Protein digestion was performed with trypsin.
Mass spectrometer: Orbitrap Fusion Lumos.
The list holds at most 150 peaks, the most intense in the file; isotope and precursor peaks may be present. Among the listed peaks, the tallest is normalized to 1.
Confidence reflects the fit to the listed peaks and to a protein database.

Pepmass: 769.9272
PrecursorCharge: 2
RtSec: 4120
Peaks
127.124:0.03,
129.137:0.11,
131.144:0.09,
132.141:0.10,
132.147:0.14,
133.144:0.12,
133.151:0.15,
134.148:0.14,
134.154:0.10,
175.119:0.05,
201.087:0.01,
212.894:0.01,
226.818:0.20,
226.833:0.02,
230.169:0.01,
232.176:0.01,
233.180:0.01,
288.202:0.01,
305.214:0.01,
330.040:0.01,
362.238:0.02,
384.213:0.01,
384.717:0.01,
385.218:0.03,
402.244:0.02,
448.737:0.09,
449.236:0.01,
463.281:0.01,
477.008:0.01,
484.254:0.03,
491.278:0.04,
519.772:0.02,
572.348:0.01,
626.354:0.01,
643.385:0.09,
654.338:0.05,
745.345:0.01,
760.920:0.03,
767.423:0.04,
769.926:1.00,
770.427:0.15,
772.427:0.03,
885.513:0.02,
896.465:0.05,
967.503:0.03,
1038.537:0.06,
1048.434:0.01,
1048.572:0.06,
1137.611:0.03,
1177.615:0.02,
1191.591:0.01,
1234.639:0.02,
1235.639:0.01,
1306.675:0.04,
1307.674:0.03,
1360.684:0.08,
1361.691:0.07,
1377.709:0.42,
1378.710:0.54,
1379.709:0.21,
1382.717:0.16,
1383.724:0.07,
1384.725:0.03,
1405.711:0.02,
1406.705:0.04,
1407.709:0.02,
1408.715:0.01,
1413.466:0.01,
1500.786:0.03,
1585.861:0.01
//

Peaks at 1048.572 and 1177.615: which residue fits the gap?
The peaks are 129.043 apart, matching glutamate (E) with residue mass 129.043.

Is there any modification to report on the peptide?
Yes, it carries a TMTpro tag on the N-terminus.

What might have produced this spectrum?
[+304.2071]-GEYIEAAVNLR
Confidence in the match: confident
Next best: nothing close

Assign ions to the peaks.
175.119: y1, 288.202: y2, 402.244: y3, 572.348: y5, 643.385: y6, 772.427: y7, 885.513: y8, 1048.572: y9, 1177.615: y10, 362.238: b1, 491.278: b2, 654.338: b3, 767.423: b4, 896.465: b5, 967.503: b6, 1038.537: b7, 1137.611: b8, 385.218: y3-NH3, 463.281: a2, 760.920: precursor-H2O²⁺, 769.926: precursor²⁺, 305.214: intact tag, 127.124: reporter ion, 129.137: reporter ion, 131.144: reporter ion, 132.141: reporter ion, 132.147: reporter ion, 133.144: reporter ion, 133.151: reporter ion, 134.148: reporter ion, 134.154: reporter ion, 770.427: precursor²⁺ 13C

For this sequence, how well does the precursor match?
Computed m/z 769.9285, giving -1.7 ppm error.